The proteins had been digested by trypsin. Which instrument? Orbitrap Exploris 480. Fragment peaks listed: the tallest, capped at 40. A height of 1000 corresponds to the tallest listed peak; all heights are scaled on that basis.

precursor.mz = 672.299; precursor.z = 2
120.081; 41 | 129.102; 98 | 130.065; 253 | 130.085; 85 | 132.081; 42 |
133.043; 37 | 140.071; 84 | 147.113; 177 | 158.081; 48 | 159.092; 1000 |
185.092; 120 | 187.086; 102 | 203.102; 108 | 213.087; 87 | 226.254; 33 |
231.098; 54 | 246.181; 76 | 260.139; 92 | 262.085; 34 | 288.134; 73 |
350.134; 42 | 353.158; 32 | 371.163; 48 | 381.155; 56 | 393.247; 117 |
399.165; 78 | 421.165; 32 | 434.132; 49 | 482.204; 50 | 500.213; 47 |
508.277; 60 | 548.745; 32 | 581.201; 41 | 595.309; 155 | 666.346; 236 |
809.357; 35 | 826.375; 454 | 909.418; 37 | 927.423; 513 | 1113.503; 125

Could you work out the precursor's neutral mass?
Multiplying (m/z − 1.00728) by 2 gives a neutral mass of 1342.583 Da.

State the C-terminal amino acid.
Lysine, i.e. K.

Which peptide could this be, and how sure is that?
ETWTC[+57.0215]ASDFVK, probability 0.99

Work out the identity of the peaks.
120.08  immonium F
129.10  y1-H2O
130.09  y1-NH3
133.04  immonium C(cam)
147.11  y1
159.09  immonium W
203.10  a2
213.09  b2-H2O
231.10  b2
246.18  y2
260.14  int(TW-CO)
262.09  int(TC[+57.0215])
288.13  int(TW)
350.13  int(SDF)
393.25  y3
399.17  b3-H2O
434.13  int(C[+57.0215]ASD)
500.21  b4-H2O
508.28  y4
548.75  y9-NH3^2
595.31  y5
666.35  y6
809.36  y7-NH3
826.38  y7
909.42  y8-H2O
927.42  y8
1113.50  y9

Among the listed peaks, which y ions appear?
y1, y2, y3, y4, y5, y6, y7, y8 and y9.

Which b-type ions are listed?
b2.

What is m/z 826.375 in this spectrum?
Peak at m/z 826.375, assigned y7: the last 7 residues (CASDFVK), charge 1+.